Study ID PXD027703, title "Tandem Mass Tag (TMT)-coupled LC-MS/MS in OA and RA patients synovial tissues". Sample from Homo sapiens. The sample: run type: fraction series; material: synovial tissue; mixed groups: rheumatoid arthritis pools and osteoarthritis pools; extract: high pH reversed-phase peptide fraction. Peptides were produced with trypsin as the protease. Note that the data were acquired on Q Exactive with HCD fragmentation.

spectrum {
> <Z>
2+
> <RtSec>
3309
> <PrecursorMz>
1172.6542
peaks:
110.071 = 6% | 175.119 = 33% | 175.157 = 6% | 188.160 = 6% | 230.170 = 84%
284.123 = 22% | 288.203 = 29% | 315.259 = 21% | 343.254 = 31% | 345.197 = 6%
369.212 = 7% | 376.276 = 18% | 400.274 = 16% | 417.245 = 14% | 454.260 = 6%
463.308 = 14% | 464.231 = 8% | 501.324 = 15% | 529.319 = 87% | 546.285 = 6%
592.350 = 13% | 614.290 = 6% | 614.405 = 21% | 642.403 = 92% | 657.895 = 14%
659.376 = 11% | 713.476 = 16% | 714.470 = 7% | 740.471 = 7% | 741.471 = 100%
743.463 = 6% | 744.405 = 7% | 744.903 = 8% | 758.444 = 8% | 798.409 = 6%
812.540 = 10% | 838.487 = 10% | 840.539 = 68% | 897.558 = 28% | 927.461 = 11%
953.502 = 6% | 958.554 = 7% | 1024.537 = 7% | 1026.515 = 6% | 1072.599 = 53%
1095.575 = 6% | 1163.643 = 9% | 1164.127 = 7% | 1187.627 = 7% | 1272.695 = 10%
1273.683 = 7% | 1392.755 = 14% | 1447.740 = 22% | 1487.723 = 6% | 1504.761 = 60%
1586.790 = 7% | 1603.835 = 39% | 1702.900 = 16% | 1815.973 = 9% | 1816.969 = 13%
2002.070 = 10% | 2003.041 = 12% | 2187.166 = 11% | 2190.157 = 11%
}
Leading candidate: [+229.1629]-LGELVVGPYDNTVVLEELR
Reliability: almost certain, 99%
Formula: C103[13C]4H175N24[15N]O33; Error: +2.1 ppm; Intensity explained: 77%; Protein: Collagen alpha-1(XII) chain (COL12A1, Q99715); Position in protein: 1130-1148; Observed mass: 2343.294 Da
Peak annotations:
175.12	y1
230.17	cleaved tag
288.20	y2
315.26	a1
343.25	b1
400.27	b2
417.25	y3
501.32	a3
529.32	b3
546.29	y4
614.41	a4
642.40	b4
659.38	y5
713.48	a5
741.47	b5
758.44	y6
812.54	a6
840.54	b6
897.56	b7
958.55	y8
1072.60	y9
1163.64	precursor-H2O^2+
1164.13	precursor-NH3^2+
1187.63	y10
1272.70	b10
1447.74	y12
1487.72	y13-NH3
1504.76	y13
1586.79	y14-NH3
1603.84	y14
1702.90	y15
1815.97	y16
1816.97	y16 13C